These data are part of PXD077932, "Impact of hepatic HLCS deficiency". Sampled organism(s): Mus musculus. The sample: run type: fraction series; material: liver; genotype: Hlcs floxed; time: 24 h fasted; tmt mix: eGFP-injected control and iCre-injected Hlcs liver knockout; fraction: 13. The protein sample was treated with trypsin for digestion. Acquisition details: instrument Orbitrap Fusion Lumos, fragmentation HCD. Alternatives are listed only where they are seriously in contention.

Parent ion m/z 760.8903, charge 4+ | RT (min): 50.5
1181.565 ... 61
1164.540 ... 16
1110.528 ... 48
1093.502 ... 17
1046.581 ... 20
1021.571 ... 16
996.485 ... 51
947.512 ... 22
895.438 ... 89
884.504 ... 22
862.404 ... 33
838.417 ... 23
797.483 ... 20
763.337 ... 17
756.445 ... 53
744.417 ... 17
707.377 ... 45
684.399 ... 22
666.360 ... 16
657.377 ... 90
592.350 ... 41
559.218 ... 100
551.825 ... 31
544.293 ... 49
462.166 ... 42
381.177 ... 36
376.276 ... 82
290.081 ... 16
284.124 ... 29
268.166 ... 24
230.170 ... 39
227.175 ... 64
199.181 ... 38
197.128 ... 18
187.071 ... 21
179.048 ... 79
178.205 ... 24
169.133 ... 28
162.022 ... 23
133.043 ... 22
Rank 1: (+229.16)-ENALVQM(+15.99)ADGSQAQLAM(+15.99)SHLNGHK(+229.16) (probable)
Elemental formula: C121[13C]8H212N36[15N]2O42S2; Calculated mass: 3039.5272 Da; Precursor error: +1.6 ppm; Matched intensity: 29%; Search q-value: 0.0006; Protein: Polypyrimidine tract-binding protein 1 (Ptbp1, P17225); Residues: 399-422; Organism: Mus musculus; Precursor neutral mass: 3039.532 Da
Annotated peaks:
230.17 → cleaved tag
376.28 → y1
462.17 → QM(+15.99)AD internal
544.29 → b3
657.38 → b4
684.40 → y4
756.45 → b5
797.48 → y5
884.50 → b6
1021.57 → y7